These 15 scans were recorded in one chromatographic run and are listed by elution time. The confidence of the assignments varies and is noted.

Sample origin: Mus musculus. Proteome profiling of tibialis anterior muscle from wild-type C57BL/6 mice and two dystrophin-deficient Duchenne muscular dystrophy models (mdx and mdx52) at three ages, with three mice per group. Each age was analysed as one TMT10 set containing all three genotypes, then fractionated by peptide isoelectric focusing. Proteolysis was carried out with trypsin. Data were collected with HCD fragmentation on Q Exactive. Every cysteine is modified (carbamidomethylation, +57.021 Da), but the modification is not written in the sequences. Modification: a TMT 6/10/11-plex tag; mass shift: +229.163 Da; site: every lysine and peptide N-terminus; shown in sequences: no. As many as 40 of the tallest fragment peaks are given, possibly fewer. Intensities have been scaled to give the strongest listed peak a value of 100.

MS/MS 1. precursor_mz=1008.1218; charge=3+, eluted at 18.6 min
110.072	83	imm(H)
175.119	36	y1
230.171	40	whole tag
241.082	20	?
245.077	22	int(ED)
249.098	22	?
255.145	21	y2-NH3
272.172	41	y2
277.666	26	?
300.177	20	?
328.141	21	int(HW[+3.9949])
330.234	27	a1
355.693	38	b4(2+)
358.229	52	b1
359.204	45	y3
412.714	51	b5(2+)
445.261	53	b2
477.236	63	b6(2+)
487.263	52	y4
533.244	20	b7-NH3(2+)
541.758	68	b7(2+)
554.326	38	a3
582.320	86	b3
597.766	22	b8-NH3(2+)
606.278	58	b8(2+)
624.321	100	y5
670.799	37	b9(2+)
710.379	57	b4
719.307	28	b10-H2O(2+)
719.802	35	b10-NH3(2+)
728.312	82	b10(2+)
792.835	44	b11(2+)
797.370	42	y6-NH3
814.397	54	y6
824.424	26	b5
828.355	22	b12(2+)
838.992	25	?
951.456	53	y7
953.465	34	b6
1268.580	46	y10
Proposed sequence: QSHQNEEEEDEAVSTEHW[+3.9949]HQSPR [90%]
Matched intensity: 93%
Cleavages seen: 20 of 22
Protein: Histidine-rich calcium-binding protein (Hrc, Q9WVE4)

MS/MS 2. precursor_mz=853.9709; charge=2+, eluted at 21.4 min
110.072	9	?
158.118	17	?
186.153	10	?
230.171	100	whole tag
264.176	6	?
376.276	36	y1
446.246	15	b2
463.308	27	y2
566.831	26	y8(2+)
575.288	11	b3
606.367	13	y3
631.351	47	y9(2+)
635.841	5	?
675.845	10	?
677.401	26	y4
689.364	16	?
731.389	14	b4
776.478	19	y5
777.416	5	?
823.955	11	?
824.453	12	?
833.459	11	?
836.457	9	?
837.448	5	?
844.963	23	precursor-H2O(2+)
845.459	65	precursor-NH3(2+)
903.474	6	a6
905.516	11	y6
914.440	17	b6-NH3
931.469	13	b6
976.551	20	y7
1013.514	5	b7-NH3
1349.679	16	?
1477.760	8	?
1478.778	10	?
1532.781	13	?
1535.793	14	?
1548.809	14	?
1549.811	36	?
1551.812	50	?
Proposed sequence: SEERAEVAE[+14.0157]SK [90%]
Matched intensity: 63%
Cleavages seen: 9 of 10
Protein: Tropomyosin beta chain (Tpm2, P58774)

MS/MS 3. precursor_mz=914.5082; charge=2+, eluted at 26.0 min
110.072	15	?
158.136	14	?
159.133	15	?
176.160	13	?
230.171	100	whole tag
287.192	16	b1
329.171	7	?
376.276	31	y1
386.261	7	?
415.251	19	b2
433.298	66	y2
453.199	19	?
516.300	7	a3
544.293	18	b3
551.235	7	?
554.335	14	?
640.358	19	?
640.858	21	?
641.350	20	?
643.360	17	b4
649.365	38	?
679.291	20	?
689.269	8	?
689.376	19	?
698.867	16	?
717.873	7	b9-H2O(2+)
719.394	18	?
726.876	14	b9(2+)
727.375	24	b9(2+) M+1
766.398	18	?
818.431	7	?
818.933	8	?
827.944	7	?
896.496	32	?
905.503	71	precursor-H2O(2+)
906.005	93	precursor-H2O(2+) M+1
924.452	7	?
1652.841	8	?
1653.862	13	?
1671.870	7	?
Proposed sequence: GQEVIKEDGK, carrying a calcium ion in place of two protons (+37.947 Da) at an undetermined site [90%]
Protein: Titin (Ttn, A2ASS6)

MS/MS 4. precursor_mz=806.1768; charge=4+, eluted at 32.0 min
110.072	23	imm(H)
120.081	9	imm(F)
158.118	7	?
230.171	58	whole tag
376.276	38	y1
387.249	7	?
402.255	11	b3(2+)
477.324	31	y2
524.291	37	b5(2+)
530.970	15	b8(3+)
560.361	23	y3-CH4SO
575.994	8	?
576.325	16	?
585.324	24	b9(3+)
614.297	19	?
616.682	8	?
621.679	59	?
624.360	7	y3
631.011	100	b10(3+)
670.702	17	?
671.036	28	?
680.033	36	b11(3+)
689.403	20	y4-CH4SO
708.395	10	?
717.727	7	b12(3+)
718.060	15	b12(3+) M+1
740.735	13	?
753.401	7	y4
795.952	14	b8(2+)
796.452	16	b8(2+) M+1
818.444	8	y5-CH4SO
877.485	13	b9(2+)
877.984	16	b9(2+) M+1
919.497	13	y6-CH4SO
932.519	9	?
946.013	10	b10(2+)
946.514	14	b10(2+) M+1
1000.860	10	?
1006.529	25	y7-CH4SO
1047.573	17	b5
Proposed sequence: KSEEDGKEYHFISTEEM[+15.9949]TK selected as M+1 [99%]
Matched intensity: 74%
Cleavages seen: 11 of 18
Protein: 55 kDa erythrocyte membrane protein (Mpp1, P70290)

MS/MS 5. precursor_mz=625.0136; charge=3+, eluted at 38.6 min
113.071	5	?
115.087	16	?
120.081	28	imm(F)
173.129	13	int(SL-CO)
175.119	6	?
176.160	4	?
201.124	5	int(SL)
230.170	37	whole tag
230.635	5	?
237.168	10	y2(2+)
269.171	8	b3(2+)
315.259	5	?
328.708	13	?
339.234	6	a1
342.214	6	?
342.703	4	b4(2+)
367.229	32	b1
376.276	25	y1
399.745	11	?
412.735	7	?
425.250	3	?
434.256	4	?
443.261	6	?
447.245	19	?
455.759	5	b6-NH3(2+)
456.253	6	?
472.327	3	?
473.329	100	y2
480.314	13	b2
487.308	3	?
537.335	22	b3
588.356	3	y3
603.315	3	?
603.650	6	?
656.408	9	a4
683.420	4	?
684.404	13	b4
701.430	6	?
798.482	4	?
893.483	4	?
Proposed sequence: HIGFRSLEDDPK selected as M+1 [90%]
Matched intensity: 69%
Cleavages seen: 7 of 11
Protein: Nebulin (Neb, A0A571BF58)

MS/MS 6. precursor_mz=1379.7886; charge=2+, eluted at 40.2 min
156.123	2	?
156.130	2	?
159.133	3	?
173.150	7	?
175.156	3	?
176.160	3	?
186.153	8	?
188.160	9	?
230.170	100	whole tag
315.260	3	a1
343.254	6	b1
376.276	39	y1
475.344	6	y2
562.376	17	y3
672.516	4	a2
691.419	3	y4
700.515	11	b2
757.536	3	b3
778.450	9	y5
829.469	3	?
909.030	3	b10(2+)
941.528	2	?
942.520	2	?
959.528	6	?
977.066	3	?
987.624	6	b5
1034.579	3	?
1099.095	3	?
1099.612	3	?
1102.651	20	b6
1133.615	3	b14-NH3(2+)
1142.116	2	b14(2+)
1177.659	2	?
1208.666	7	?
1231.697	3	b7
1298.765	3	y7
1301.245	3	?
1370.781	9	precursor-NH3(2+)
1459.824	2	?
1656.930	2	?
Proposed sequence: LKGTEDEVEKYSESVK selected as M+1 [99%]
Matched intensity: 76%
Cleavages seen: 13 of 15
Protein: Tropomyosin beta chain (Tpm2, P58774)

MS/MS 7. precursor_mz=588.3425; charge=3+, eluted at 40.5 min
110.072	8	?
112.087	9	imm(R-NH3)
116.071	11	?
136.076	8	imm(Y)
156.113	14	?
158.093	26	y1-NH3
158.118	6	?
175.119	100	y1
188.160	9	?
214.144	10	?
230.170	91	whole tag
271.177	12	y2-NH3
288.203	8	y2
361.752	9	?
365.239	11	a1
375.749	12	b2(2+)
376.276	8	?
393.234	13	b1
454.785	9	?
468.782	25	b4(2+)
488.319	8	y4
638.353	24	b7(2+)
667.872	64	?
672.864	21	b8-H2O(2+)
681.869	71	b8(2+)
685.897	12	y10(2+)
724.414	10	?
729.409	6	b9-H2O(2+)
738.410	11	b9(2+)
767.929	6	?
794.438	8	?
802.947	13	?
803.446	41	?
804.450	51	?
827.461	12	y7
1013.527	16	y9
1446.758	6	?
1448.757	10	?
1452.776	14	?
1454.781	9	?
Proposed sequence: YKGELD[-18.0106]ESLLR [80%]; or YKGELDE[-18.0106]SLLR [5%]
The doubt is over which residue is modified.
Protein: Myomesin-1 (Myom1, Q62234)

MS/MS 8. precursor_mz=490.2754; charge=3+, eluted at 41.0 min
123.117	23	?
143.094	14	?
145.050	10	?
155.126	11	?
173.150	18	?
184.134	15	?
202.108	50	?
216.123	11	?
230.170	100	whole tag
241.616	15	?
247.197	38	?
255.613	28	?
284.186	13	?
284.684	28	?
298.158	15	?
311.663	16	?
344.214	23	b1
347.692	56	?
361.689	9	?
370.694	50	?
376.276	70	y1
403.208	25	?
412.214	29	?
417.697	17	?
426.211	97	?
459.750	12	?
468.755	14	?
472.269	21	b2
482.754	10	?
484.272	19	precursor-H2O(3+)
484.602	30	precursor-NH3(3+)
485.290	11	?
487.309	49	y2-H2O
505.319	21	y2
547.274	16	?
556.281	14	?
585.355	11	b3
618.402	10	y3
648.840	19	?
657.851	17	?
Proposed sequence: NQLVEIEK, carrying a calcium ion in place of two protons (+37.947 Da) at an undetermined site [90%]
Protein: Haptoglobin (Hp, Q61646)

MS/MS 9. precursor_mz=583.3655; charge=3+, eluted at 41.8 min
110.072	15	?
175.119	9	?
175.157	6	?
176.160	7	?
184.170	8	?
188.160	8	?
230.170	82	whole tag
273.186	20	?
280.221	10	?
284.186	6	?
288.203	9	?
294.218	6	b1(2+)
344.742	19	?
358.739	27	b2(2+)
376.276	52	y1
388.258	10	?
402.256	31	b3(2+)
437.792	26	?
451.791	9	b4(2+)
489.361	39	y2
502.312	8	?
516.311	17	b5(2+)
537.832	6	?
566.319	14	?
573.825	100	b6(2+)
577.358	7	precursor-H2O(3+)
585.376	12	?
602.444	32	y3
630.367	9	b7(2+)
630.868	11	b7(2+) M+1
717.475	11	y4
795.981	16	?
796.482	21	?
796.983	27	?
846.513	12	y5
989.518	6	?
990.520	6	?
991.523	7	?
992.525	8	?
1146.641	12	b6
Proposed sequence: KQ[+0.9840]SVEDILK [99%]
Matched intensity: 62%
Cleavages seen: 8 of 8
Protein: Phosphoglucomutase-1 (Pgm1, Q9D0F9)

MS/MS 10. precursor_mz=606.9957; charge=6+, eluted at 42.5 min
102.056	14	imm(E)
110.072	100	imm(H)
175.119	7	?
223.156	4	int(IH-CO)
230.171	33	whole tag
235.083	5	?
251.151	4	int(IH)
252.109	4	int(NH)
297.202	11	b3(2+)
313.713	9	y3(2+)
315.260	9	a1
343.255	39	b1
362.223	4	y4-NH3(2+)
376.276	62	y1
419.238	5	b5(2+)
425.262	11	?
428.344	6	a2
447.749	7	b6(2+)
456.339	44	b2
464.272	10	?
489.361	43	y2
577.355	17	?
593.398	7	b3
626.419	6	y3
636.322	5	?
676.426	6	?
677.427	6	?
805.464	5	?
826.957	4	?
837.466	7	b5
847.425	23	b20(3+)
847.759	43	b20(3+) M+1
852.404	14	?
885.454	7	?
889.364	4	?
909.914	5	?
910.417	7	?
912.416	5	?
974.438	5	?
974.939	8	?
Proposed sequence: LIHEDGIIRPYDRQESEGSDLLENHIK selected as M+2 [90%]
Matched intensity: 79%
Cleavages seen: 9 of 26
Protein: Intermembrane lipid transfer protein VPS13C (Vps13c, Q8BX70)

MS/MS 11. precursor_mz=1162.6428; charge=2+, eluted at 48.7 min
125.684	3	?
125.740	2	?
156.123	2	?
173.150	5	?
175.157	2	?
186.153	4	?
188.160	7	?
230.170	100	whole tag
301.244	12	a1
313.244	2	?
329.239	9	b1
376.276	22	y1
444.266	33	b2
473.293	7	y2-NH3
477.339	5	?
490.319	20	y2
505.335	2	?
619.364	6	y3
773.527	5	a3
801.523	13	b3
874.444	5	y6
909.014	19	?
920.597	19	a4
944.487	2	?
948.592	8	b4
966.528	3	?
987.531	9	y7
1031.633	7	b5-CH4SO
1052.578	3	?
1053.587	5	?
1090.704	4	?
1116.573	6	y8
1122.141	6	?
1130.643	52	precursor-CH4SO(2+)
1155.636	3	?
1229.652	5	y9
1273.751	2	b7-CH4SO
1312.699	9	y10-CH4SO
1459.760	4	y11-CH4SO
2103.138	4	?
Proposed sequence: VDKFM[+15.9949]IELD[-18.0106]GTENK [75%]; or VDKFM[+15.9949]IELDGT[-18.0106]ENK [10%]
The doubt is over which residue is modified.
Protein: Beta-enolase (Eno3, P21550)

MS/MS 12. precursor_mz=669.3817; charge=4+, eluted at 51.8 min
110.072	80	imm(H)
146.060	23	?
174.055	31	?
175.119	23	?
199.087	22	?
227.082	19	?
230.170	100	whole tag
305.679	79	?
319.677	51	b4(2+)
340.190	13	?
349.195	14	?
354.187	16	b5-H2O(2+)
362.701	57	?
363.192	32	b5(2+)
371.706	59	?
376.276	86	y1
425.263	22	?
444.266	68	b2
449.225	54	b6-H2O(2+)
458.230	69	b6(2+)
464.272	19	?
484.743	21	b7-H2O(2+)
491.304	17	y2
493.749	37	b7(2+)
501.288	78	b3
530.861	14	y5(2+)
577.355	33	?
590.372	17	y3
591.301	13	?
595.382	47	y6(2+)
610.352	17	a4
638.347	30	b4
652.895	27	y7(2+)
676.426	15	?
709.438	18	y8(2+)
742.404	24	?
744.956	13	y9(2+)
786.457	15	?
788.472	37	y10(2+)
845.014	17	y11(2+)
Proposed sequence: VDGHSW[+3.9949]ALSAIDELKVDK [90%]
Matched intensity: 66%
Cleavages seen: 15 of 17
Protein: Nuclear pore complex protein Nup155 (Nup155, Q99P88)

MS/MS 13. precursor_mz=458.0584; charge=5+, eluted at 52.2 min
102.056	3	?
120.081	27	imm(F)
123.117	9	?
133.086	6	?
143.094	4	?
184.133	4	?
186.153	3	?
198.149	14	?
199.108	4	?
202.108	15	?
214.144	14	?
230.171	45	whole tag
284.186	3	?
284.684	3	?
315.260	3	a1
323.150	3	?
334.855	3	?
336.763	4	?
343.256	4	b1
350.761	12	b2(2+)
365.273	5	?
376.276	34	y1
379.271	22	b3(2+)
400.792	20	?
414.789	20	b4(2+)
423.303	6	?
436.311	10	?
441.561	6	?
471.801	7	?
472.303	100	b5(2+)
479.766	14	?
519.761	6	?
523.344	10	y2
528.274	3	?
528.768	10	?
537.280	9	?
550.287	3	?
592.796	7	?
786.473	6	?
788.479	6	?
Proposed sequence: LKGADPEDVITGAFK with a calcium ion in place of two protons (+37.947 Da) (unlocalised) [90%]

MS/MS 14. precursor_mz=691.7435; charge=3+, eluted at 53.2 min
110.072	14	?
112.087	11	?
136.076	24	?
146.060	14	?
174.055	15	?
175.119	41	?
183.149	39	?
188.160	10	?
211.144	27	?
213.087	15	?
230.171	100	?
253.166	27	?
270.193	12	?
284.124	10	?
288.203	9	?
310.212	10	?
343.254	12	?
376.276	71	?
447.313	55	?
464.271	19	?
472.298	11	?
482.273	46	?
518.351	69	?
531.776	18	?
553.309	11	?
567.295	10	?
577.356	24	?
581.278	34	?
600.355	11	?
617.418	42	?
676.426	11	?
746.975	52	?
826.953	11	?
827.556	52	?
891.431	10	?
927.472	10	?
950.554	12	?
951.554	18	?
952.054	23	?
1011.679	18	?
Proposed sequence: none found

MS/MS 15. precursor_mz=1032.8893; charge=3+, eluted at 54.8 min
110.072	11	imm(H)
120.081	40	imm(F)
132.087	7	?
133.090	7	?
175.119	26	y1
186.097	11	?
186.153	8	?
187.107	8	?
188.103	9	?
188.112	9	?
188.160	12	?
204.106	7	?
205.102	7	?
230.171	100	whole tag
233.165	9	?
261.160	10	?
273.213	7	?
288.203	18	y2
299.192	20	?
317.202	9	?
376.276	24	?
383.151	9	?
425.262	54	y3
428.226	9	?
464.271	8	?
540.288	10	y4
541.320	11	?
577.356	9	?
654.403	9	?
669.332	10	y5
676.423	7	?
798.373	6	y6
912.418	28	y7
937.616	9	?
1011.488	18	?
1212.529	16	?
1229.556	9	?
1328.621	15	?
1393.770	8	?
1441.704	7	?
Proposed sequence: GIWHNDNKTFLVWINEEDHLR selected as M+2 [85%]
Matched intensity: 50%
Cleavages seen: 7 of 20
Protein: Creatine kinase B-type (Ckb, Q04447)